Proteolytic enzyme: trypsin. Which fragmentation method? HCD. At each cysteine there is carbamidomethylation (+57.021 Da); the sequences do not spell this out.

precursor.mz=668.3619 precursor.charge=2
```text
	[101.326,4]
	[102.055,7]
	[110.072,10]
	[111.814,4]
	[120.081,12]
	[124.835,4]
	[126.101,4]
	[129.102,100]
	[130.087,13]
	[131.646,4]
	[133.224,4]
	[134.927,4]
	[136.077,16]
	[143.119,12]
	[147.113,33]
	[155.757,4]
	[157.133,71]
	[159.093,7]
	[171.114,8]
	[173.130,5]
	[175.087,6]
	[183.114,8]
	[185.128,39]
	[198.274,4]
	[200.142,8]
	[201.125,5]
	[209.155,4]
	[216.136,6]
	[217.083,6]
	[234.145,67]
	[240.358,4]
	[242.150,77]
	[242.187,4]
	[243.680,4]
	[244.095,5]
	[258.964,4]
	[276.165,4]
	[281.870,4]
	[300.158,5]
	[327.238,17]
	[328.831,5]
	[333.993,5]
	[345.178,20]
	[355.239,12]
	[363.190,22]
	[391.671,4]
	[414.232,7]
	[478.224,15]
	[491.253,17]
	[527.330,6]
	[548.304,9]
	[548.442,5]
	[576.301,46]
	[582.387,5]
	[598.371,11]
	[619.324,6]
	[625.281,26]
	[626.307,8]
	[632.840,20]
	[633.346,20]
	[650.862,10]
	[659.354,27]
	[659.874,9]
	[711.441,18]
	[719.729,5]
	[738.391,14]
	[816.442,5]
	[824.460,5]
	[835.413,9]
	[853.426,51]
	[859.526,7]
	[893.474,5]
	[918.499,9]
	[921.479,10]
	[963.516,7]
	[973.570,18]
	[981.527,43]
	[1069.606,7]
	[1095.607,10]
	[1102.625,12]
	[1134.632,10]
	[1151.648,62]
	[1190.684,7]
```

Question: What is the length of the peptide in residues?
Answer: Residue count: 12.

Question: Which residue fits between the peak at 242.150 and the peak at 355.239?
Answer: Gap 113.089: leucine or isoleucine (L/I), residue mass 113.084.

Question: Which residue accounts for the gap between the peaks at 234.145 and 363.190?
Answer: For a gap of 129.045, the match is glutamate (E), with residue mass 129.043.

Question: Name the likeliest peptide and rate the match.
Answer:
- ALGLKDIFDESK [99%]

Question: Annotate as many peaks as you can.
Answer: 102.055 [immonium E], 120.081 [immonium F], 129.102 [y1-H2O+], 130.087 [y1-NH3+], 143.119 [int. LG-CO], 147.113 [y1+], 157.133 [a2+], 171.114 [int. LG], 185.128 [b2+], 216.136 [y2-H2O+], 217.083 [int. ES], 234.145 [y2+], 242.150 [b3+], 242.187 [int. LK], 327.238 [a4+], 345.178 [y3-H2O+], 355.239 [b4+], 363.190 [y3+], 414.232 [int. GLKD], 491.253 [y8++], 576.301 [y10++], 625.281 [y5+], 632.840 [y11++], 633.346 [y11++ isotope], 659.354 [parent-H2O++], 711.441 [b7+]